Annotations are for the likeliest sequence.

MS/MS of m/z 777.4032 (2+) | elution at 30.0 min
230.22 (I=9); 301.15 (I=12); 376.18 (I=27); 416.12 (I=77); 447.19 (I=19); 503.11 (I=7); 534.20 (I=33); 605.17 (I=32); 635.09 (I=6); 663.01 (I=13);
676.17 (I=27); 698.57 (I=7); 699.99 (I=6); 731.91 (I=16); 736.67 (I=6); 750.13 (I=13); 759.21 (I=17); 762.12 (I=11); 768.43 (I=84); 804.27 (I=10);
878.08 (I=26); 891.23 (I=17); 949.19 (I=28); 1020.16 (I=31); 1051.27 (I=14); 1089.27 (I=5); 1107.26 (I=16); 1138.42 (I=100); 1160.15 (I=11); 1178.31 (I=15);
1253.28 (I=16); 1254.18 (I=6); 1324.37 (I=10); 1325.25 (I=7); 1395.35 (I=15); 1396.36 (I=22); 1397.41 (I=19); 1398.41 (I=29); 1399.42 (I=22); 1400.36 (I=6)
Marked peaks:
- b1, 301.15
- y1, 376.18
- b2, 416.12
- y2, 447.19
- b3, 503.11
- y3, 534.20
- y4, 605.17
- a4, 635.09
- b4, 663.01
- y5, 676.17
- b5-H2O, 731.91
- b5, 750.13
- precursor-H2O^2, 768.43
- y6, 804.27
- b6, 878.08
- y7, 891.23
- b7, 949.19
- b8, 1020.16
- y8, 1051.27
- b9-H2O, 1089.27
- b9, 1107.26
- y9, 1138.42
- b10-H2O, 1160.15
- b10, 1178.31
- y10, 1253.28
- y10 13C, 1254.18
Best candidate: (+229.16)-ADSC(+57.02)SQAASAK(+229.16) (prob. 0.99)
Mods: a TMT 6/10/11-plex tag on the N-terminus, carbamidomethylation on C4 and a TMT 6/10/11-plex tag on K11; Molecular formula: C57[13C]8H110N16[15N]2O23S; Mass error: -0.2 ppm; Explained intensity: 78%; Bonds covered: 10 of 10; From protein: Splicing factor, arginine/serine-rich 19 (Scaf1, Q5U4C3); Location: 894-904; Organism: Mus musculus; Precursor neutral mass: 1552.792 Da; Order not fixed by the main ion series: none

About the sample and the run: The origin of the sample is Mus musculus. The proteins underwent trypsin digestion. Fragmentation type: CID. Expect fragment mass errors of up to 0.5 m/z.